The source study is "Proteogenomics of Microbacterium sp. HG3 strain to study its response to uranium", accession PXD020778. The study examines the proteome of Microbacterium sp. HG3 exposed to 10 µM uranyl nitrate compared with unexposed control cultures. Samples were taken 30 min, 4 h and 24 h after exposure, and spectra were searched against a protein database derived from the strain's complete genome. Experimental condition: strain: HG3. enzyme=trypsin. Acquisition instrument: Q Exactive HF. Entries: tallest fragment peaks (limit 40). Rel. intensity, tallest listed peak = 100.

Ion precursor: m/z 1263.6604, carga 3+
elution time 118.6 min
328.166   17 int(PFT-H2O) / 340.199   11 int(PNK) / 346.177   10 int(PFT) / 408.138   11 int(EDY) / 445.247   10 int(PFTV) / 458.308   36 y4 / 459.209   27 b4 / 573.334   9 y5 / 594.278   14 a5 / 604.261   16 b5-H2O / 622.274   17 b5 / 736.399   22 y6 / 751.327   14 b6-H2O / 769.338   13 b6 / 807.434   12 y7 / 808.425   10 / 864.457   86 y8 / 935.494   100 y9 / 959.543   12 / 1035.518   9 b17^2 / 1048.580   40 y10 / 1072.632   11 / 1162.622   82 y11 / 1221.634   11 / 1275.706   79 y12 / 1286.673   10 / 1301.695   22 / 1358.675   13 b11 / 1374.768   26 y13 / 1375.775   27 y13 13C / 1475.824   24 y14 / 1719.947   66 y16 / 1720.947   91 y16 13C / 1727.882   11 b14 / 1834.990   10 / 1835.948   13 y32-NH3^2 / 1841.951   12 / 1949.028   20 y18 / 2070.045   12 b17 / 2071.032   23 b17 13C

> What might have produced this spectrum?
- TIEDYFPNKLHQQLINDPFTVLNLAGAYDVIAR (near certain, 99%)

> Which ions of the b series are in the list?
b4, b5, b6, b11, b14 and b17.

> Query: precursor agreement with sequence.
The calculated value is m/z 1263.6597, and the resulting error is +0.5 ppm.

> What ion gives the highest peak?
Peak m/z 935.494 -> y9: the last 9 residues (AGAYDVIAR), charge 1+.